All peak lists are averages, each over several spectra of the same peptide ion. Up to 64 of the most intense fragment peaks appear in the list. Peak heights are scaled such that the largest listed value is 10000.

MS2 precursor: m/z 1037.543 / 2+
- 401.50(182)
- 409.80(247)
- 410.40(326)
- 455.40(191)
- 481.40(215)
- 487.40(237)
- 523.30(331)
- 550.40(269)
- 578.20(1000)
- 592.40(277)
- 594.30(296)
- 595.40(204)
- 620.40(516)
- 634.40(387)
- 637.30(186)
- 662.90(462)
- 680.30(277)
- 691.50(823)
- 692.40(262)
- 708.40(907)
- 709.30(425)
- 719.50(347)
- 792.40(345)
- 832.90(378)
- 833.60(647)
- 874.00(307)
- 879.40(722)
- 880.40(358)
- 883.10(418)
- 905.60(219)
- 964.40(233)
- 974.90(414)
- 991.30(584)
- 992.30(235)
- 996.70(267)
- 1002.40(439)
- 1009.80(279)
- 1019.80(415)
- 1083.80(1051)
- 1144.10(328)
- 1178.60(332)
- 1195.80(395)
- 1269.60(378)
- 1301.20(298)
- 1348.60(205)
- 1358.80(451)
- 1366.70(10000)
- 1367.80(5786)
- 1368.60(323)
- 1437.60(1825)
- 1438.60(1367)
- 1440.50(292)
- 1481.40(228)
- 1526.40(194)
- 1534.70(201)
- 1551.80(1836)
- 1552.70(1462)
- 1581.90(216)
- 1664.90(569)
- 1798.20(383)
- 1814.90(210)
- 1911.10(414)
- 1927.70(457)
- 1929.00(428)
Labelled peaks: 487.40 is y4 | 634.40 is y5 +F | 792.40 is y7 +SA | 879.40 is y8 +S | 1083.80 is y10 +GF | 1269.60 is y11 +W | 1366.70 is y12 +P | 1437.60 is y13 +A | 719.50 is y13(2+) | 1551.80 is y14 +N | 1664.90 is y15 +I | 832.90 is y15(2+) | 523.30 is b4 | 637.30 is b5 +N | 708.40 is b6 +A | 991.30 is b8 +PW | 1440.50 is b13 | 1814.90 is b16 +FNL | 1348.60 is y12-H2O | 1534.70 is y14-NH3 | 620.40 is b5-NH3 | 691.50 is b6-NH3 | 1178.60 is b10-NH3 | 680.30 is a6 | 692.40 is b6-NH3 iso1 | 709.30 is b6 iso1 | 880.40 is y8 iso1 | 992.30 is b8 iso1 | 1367.80 is y12 iso1 | 1438.60 is y13 iso1 | 1552.70 is y14 iso1
Rank 1: FYVINAPWGFSSAFNLIK (99%)
Mods: none | Protein: Sec14 cytosolic factor (sec14, Q10137) | Position in protein: 207-224 | Organism: Schizosaccharomyces pombe

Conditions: The sample was sourced from Schizosaccharomyces pombe. Fragmentation was carried out by CID. MS2 resolution: low (0.5 m/z tolerance).